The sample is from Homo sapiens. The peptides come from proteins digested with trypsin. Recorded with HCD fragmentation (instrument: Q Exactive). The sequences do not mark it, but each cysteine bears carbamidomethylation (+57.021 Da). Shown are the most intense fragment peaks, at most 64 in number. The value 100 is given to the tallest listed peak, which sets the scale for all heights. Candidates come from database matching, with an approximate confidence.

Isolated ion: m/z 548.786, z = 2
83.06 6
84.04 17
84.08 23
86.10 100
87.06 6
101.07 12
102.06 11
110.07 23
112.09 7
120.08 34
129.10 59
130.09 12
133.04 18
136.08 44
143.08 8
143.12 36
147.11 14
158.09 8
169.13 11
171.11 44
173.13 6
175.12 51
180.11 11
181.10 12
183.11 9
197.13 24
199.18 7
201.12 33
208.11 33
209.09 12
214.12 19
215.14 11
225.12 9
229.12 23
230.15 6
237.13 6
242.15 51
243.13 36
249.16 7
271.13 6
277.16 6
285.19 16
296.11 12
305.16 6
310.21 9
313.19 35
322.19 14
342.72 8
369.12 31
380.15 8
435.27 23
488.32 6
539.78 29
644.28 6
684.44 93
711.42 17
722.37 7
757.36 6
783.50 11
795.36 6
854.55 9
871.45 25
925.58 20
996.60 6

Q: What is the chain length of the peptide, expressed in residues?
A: It has 8 residues.

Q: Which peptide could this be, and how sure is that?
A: QPCYILFR
How sure: near certain, 99%

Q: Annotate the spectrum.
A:
| m/z | ion |
|---|---|
| 84.04 | immonium Q-NH3 |
| 86.10 | immonium L/I |
| 101.07 | a1 |
| 112.09 | immonium R-NH3 |
| 120.08 | immonium F |
| 133.04 | immonium C(cam) |
| 136.08 | immonium Y |
| 158.09 | y1-NH3 |
| 175.12 | y1 |
| 208.11 | b2-H2O |
| 209.09 | b2-NH3 |
| 305.16 | y2-NH3 |
| 322.19 | y2 |
| 369.12 | b3-NH3 |
| 435.27 | y3 |
| 539.78 | precursor-H2O++ |
| 644.28 | b5-H2O |
| 711.42 | y5 |
| 757.36 | b6-H2O |
| 871.45 | y6 |
Apparently also in the isolation window: VAAAVPVIISR [z=2] - b2 171.11, b3 242.15, b4 313.19, y4 488.32, y6 684.44, y7 783.50, y8 854.55, y9 925.58